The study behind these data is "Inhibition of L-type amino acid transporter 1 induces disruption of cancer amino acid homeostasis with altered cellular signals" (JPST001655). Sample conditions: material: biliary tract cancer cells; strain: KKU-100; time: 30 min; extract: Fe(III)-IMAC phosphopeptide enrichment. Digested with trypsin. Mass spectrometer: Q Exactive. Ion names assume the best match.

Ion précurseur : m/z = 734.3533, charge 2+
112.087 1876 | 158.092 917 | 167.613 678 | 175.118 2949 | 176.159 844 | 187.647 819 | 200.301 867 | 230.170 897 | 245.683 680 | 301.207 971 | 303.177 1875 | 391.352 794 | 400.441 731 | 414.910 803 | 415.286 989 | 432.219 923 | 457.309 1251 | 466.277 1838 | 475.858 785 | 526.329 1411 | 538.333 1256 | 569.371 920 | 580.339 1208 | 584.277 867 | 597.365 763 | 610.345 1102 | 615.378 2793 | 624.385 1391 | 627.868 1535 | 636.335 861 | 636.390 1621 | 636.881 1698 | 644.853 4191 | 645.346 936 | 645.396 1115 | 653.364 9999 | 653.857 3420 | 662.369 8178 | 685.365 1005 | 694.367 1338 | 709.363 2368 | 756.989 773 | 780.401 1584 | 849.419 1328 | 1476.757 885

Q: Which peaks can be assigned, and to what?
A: 175.118: y(1) +R | 303.177: y(3) +GA | 432.219: y(4) +E | 301.207: b(1) +[TMT6plex]-A | 457.309: b(2) +R | 158.092: y(1)-17 | 709.363: y(7)-64 | 780.401: y(8)-64 | 526.329: b(3)-98 | 597.365: b(4)-98 | 685.365: prec-98^2 | 112.087: Imm-R-17 | 230.170: intact tag

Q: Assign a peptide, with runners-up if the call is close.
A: [TMT6plex]-ARS[Phospho]APPM[Oxidation]EGAR
Posterior probability: 99%

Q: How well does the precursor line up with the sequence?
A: The m/z should be 734.3525 in theory, so the error is +1.1 ppm.

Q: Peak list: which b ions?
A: b1 and b2.

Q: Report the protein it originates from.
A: Prostate tumor-overexpressed gene 1 protein (PTOV1, Q86YD1), residues 51 to 61.